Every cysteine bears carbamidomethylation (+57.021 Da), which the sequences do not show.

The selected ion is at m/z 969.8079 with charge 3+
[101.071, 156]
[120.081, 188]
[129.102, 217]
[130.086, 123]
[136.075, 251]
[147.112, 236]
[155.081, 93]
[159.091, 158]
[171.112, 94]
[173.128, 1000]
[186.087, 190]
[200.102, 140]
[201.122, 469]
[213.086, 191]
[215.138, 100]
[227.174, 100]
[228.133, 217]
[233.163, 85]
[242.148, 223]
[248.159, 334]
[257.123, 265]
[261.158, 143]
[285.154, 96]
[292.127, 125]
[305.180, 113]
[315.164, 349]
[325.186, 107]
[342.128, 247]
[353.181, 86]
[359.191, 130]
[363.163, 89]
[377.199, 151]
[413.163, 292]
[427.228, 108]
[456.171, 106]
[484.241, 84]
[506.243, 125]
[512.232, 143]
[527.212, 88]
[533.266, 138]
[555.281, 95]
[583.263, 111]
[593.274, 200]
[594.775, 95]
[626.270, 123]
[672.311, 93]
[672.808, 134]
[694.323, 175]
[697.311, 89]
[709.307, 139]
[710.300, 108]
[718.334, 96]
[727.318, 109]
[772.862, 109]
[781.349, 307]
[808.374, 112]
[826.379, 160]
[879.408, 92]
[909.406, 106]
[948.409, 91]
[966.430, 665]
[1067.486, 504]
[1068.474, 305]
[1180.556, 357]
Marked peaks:
  147.112 y1
  248.159 y2
  377.199 y3
  506.243 y4
  593.274 y5
  694.323 y6
  781.349 y7
  909.406 y8
  966.430 y9
  1067.486 y10
  1180.556 y11
  201.122 b2
  315.164 b3
  727.318 b7
  826.379 b8
  129.102 y1-H2O
  130.086 y1-NH3
  359.191 y3-H2O
  948.409 y9-H2O
  709.307 b7-H2O
  710.300 b7-NH3
  808.374 b8-H2O
  879.408 b9-H2O
  173.128 a2
  171.112 int. AV
  186.087 int. QG
  200.102 int. GAA
  213.086 int. PD
  215.138 int. LT
  227.174 int. IL
  228.133 int. IN
  242.148 int. AVA
  257.123 int. QGA
  285.154 int. VQG
  292.127 int. AYG
  325.186 int. INP
  342.128 int. PDE
  363.163 int. AYGA
  413.163 int. PDEA
  456.171 int. NPDE
  512.232 int. PDEAV
  101.071 Imm-Q
  136.075 Imm-Y
Leading candidate: SINPDEAVAYGAAVQGAILTGQSTSEETK
Confidence in the match: high
Molecular formula: C123H199N33O48; Calculated monoisotopic mass: 2906.4145 Da; Precursor mass error: -4.3 ppm; Bond coverage: 15 of 28; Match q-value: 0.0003; Protein match: non-chaperonin molecular chaperone ATPase (DASC09_016830, A0AAV5QHV0); Order not shown by the fragments: S1-I2, P4-A7, A9-I18

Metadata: Species of origin: Saccharomycopsis capsularis. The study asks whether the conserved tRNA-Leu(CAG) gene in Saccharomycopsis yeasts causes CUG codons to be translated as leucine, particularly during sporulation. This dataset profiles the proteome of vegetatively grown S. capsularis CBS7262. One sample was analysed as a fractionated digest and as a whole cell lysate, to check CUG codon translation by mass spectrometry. Proteins were digested with trypsin. Data were collected with HCD fragmentation on Q Exactive.